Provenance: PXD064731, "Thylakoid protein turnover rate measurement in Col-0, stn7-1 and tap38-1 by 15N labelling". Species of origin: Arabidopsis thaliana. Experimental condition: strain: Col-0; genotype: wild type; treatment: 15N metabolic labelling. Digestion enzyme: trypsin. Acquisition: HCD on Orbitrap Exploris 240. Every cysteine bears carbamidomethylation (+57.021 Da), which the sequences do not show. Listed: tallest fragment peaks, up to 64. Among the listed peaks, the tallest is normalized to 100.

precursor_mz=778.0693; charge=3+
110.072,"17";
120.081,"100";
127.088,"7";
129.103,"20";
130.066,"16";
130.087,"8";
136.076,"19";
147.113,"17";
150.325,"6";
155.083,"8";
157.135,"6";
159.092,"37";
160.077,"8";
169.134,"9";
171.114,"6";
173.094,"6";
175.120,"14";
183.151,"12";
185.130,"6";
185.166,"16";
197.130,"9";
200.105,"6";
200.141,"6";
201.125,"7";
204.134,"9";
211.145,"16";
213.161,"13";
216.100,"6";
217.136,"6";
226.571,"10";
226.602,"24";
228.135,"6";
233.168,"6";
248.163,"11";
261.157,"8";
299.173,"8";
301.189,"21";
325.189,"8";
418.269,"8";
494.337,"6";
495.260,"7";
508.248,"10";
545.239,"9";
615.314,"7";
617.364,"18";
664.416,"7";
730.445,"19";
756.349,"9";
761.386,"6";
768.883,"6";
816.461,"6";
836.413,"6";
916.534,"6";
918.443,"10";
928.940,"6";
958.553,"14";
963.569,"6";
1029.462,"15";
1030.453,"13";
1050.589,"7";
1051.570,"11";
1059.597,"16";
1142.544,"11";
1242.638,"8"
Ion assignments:
m/z 147.113: y1 +K
m/z 248.163: y2 +T
m/z 418.269: y4 +VA
m/z 617.364: y6 +AQ
m/z 730.445: y7 +L
m/z 958.553: y9 +DI
m/z 1059.597: y10 +T
m/z 213.161: b2 +VL
m/z 756.349: b8
m/z 1029.462: b11 +ASD
m/z 1142.544: b12 +L
m/z 129.103: y1-H2O
m/z 130.087: y1-NH3
m/z 301.189: y3-H2O
m/z 201.125: y4-NH3++
m/z 185.166: a2
m/z 299.173: int LGQ
Top hit: VLGQGDADASDLMTDILAQVATK, firm
Monoisotopic mass: 2331.1628 Da; Precursor mass error: +10.0 ppm; Cleavages seen: 11 of 22; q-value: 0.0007; Stretches of unproven order: V1-L2, G3-D8, A9-D11, D15-I16, A18-Q19, V20-A21